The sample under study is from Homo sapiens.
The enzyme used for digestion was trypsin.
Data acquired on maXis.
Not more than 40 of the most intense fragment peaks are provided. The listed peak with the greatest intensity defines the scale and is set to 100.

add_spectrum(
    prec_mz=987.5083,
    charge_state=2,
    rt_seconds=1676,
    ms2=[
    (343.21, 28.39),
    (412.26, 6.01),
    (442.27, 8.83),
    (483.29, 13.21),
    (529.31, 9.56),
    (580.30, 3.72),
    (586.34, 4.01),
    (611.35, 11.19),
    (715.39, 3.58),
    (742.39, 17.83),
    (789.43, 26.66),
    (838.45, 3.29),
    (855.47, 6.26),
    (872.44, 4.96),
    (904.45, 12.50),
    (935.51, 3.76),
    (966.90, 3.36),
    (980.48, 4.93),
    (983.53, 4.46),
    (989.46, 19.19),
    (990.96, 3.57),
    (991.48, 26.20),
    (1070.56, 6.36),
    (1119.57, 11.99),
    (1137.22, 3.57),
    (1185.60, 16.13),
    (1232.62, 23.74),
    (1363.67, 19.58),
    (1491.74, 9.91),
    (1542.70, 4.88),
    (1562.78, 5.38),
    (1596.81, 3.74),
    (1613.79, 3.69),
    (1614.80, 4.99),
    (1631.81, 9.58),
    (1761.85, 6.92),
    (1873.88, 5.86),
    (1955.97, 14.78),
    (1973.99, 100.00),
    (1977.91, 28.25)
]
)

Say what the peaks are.
y(3) +PAR	343.21
y(4) +V	442.27
y(5) +S	529.31
y(7) +PY	789.43
y(8) +D	904.45
y(9) +S	991.48
y(11) +LQ	1232.62
y(12) +M	1363.67
y(13) +Q	1491.74
y(14) +A	1562.78
y(16) +QA	1761.85
b(4)	412.26
b(5) +A	483.29
b(6) +Q	611.35
b(7) +M	742.39
b(8) +L	855.47
b(9) +Q	983.53
b(10) +S	1070.56
b(11) +D	1185.60
b(15)	1631.81
y(16)-18^2	872.44
b(8)-17	838.45
b(15)-18	1613.79
b(15)-17	1614.80

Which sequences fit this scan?
* LVQAAQMLQSDPYSVPAR [secure]

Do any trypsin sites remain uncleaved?
None were missed.

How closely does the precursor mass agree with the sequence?
Referenced to the computed m/z of 987.5093, the error is -1.0 ppm.

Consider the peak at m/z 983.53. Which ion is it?
The identity of the m/z 983.53 peak is b(9): the first 9 residues (LVQAAQMLQ), charge 1+.